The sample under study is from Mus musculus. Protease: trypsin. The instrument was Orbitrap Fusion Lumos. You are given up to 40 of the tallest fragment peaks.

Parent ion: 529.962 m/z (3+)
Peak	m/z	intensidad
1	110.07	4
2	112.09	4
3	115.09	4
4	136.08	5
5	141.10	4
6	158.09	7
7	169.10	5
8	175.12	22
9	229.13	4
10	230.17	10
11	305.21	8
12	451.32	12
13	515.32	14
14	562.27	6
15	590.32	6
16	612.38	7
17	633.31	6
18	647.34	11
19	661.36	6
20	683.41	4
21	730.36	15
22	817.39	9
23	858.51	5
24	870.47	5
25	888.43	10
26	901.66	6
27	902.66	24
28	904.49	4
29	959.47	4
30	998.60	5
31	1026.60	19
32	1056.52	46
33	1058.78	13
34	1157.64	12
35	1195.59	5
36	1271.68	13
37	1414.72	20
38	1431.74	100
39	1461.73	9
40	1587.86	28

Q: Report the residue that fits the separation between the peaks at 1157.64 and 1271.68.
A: That is a gap of 114.04, so it matches asparagine (N) (residue mass 114.04).

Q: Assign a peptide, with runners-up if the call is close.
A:
  [+304.2071]-ARPAASPAMNAAR - very high, 99%

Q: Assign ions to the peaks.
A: imm(R-NH3) at 112.09 | int PA-CO at 141.10 | y1-NH3 at 158.09 | int PA at 169.10 | y1 at 175.12 | y2-NH3 at 229.13 | tag ion at 305.21 | b2-NH3 at 515.32 | y5 at 562.27 | b3-NH3 at 612.38 | y6 at 633.31 | b4-NH3 at 683.41 | y7 at 730.36 | y8 at 817.39 | b6 at 858.51 | y9 at 888.43 | y10 at 959.47 | a8 at 998.60 | b8 at 1026.60 | y11 at 1056.52 | b9 at 1157.64 | y12-NH3 at 1195.59 | b10 at 1271.68 | parent at 1587.86

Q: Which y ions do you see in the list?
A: y1, y5, y6, y7, y8, y9, y10 and y11.